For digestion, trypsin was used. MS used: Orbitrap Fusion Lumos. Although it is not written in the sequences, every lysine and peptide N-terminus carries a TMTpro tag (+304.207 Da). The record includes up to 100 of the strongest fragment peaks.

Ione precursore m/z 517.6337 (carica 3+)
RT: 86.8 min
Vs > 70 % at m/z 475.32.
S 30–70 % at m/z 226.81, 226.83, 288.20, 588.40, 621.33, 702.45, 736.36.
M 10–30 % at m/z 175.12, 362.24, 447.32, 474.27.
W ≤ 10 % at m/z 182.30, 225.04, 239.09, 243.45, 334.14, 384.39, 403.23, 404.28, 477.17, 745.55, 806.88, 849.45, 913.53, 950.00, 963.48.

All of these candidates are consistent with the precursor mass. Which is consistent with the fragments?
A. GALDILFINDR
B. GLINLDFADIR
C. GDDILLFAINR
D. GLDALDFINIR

GLINLDFADIR, listed as B.

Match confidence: 99%
Peak labels: 175.12 = y1+ | 288.20 = y2+ | 334.14 = int(DFA) | 362.24 = b1+ | 403.23 = y3+ | 447.32 = a2+ | 474.27 = y4+ | 475.32 = b2+ | 588.40 = b3+ | 621.33 = y5+ | 702.45 = b4+ | 736.36 = y6+ | 849.45 = y7+ | 913.53 = b6-NH3+ | 963.48 = y8+